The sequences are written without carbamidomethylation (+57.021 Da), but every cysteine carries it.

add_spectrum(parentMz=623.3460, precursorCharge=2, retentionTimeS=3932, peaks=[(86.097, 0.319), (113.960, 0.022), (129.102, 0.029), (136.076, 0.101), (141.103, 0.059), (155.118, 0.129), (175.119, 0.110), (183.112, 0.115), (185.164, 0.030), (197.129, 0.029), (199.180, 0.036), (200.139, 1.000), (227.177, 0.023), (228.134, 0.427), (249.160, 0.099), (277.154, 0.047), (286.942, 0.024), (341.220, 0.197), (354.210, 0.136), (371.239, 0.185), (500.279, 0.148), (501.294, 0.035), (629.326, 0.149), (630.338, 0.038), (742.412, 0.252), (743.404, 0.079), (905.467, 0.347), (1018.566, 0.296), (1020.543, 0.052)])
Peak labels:
175.119 → y1
371.239 → y3
500.279 → y4
629.326 → y5
742.412 → y6
905.467 → y7
1018.566 → y8
228.134 → b2
341.220 → b3
354.210 → y3-NH3
200.139 → a2
197.129 → int PV
199.180 → int IL-CO
227.177 → int IL
249.160 → int LY-CO
277.154 → int LY
86.097 → imm(L/I)
136.076 → imm(Y)
Sequence: NILYLEEPVR (prob. 99%)
PTMs: none
Chemical formula: C57H92N14O17
Calculated mass: 1244.6765 Da
Error: +0.8 ppm
Cleavages seen: 7 of 9
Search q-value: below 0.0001
Protein match: Ribulose-5-phosphate reductase (tarJ, Q8DPI3)
Position in protein: 312-321
Neutral mass: 1244.677 Da
Residues the ladder does not order: N1-I2, P8-V9

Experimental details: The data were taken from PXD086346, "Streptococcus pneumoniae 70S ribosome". The sample was obtained from Streptococcus pneumoniae TIGR4. Conditions of this sample: strain: TIGR4; material: purified 70S ribosome; extract: in-gel trypsin digest, three gel slices. Proteins were cut into peptides with trypsin. Instrument = Q Exactive HF.